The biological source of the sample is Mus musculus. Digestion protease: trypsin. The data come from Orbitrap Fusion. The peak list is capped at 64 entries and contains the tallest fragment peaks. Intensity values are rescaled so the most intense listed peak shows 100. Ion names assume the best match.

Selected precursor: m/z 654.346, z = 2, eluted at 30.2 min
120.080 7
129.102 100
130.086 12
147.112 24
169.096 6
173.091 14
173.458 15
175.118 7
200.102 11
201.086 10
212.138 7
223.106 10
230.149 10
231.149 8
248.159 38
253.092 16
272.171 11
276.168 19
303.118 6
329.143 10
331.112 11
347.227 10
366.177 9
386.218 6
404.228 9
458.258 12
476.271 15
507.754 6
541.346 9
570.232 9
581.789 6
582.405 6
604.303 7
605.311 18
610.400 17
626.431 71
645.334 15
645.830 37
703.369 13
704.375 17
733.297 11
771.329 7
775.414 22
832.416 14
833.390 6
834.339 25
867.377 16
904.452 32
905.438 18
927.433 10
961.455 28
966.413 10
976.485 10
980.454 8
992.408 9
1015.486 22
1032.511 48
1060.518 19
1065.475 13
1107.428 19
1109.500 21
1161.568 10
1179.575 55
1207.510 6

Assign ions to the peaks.
147.112: y(1)+ +K, 248.159: y(2)+ +T, 347.227: y(3)+ +V, 476.271: y(4)+ +E, 605.311: y(5)+ +E, 704.375: y(6)+ +V, 775.414: y(7)+ +A, 904.452: y(8)+ +E, 1032.511: y(9)+ +Q, 1179.575: y(10)+ +F, 276.168: b(2)+ +KF, 404.228: b(3)+ +Q, 604.303: b(5)+ +EA, 703.369: b(6)+ +V, 832.416: b(7)+ +E, 961.455: b(8)+ +E, 1060.518: b(9)+ +V, 1161.568: b(10)+ +T, 129.102: y(1)-H2O+, 130.086: y(1)-NH3+, 230.149: y(2)-H2O+, 458.258: y(4)-H2O+, 1015.486: y(9)-NH3+, 507.754: y(9)-H2O++, 581.789: y(10)-NH3++, 386.218: b(3)-H2O+, 645.334: p-H2O++, 645.830: p-NH3++, 173.091: int EA-CO, 201.086: int EA, 120.080: immonium F

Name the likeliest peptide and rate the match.
KFQEAVEEVTK - very strong
Probably mixed in: AQEIDQTNDFK, charge 2, m/z 654.81; its peaks: 200.102: b(2)+, 329.143: b(3)+, 867.377: y(7)+, 980.454: y(8)+, 1109.500: y(9)+